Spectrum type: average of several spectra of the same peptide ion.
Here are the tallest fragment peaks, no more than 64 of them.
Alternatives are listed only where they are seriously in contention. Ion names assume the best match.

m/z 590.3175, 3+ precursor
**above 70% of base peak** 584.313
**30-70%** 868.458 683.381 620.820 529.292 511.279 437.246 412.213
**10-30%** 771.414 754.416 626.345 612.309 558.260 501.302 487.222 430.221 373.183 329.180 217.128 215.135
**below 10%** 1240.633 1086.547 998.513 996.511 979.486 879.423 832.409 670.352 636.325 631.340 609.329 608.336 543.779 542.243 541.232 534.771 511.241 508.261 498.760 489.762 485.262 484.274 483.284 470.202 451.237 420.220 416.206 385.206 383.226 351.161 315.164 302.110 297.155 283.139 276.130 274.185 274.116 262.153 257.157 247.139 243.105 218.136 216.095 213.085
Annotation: y4 584.313, y5 683.381, y7 868.458, y10^2+ 620.820, b4-H2O 412.213, b5-H2O 511.279, y3 437.246, b5 529.292, b4 430.221, b3 329.180, y10-NH3^2+ 612.309, y6 754.416, PFQ internal 373.183, PFQN internal 487.222, b6 626.345, PFQNA internal 558.260, b2 215.135, a5 501.302, y10 1240.633, NT internal 216.095, y8 996.511, NTV-H2O internal 297.155, NTV internal 315.164, y8-NH3 979.486, y2 274.185, y2-NH3 257.157, b6-H2O 608.336, y8^2+ 498.760, y3-NH3 420.220, y11^2+ 670.352, VF internal 247.139, b10 1086.547, QN internal 243.105, FQ internal 276.130
ID: TLNTVPFQNAVFYVR - very high, 99%
Share of listed intensity explained: 79%

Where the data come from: Sample from Zea mays. Fragmentation was done with CID.